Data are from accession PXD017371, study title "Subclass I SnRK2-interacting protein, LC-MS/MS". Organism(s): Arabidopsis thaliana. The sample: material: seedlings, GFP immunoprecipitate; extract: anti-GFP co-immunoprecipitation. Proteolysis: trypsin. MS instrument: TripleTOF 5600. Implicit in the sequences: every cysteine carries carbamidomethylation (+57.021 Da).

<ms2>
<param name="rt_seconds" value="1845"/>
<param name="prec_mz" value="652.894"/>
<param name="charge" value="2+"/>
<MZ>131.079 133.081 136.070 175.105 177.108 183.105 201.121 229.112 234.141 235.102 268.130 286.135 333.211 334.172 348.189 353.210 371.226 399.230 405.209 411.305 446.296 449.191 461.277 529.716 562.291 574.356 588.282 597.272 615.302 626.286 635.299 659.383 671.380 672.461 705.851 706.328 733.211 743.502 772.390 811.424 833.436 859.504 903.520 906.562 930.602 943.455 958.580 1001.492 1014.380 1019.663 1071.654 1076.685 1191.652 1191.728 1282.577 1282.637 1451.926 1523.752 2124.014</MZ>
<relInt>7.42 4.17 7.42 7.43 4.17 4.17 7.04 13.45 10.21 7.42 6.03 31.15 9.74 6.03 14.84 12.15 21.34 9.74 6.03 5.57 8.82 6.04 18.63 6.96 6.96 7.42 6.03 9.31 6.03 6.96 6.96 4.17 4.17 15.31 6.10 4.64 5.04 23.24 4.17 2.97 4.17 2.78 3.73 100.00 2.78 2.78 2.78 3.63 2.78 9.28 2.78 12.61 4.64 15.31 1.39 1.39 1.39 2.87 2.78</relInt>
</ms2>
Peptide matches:
  LDGIYALLIVSK - firm, 99%
Mods: none
Elemental formula: C62H105N13O17
Calculated monoisotopic mass: 1303.7751 Da
Intensity explained: 56%
Bond coverage: 8 of 11
Residues the ladder does not order: L1-D2, S11-K12
Annotated peaks: 201.121 a2, 234.141 y2, 268.130 b3-H2O, 286.135 b3, 333.211 y3, 371.226 a4, 399.230 b4, 446.296 y4, 461.277 internal IYAL, 562.291 b5, 615.302 b6-H2O, 672.461 y6, 743.502 y7, 859.504 b8, 906.562 y8, 1019.663 y9, 1071.654 b10, 1076.685 y10